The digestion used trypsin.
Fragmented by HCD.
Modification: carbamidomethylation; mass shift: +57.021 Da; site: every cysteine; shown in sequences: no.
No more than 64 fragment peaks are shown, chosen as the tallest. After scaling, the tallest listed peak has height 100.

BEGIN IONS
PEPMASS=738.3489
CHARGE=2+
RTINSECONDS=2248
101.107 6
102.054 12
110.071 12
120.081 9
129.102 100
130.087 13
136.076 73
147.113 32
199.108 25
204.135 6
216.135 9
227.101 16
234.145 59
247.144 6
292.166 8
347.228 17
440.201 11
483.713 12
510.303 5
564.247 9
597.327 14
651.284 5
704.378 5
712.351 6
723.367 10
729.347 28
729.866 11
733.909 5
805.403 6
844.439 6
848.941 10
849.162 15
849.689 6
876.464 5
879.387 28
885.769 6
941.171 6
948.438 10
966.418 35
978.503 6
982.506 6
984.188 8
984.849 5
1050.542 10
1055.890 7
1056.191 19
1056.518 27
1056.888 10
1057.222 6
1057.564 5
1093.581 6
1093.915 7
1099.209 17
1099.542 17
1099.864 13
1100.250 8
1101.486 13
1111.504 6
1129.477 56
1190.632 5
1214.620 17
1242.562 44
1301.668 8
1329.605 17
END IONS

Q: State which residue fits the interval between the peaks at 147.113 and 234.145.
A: Observed difference: 87.032. Matching residue: serine (S). Residue mass: 87.032.

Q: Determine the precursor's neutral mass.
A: Taking the proton mass 1.00728 off the m/z and then multiplying by 2 gives 1474.683 Da.

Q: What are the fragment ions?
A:
ion	m/z
y1 +K	147.113
y2 +S	234.145
y3 +L	347.228
y5 +SY	597.327
y6 +D	712.351
b4	564.247
b5 +S	651.284
b7 +ID	879.387
b7++	440.201
b8 +S	966.418
b8++	483.713
b9 +Y	1129.477
b10 +L	1242.562
b11 +S	1329.605
y1-H2O	129.102
y1-NH3	130.087
y2-H2O	216.135
a1	102.054
a9	1101.486
precursor-H2O++	729.347
K immonium	101.107
Y immonium	136.076

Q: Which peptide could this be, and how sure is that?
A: [Acetyl]-SRYDSIDSYLSK, confident

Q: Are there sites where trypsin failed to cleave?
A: Number missed: 1, directly after R2.

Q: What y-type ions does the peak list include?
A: y1, y2, y3, y5 and y6.

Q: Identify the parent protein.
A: Glutamate--cysteine ligase catalytic subunit (GCLC, P48506), residues 327 to 338.

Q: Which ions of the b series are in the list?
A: b4, b5, b7, b8, b9, b10 and b11.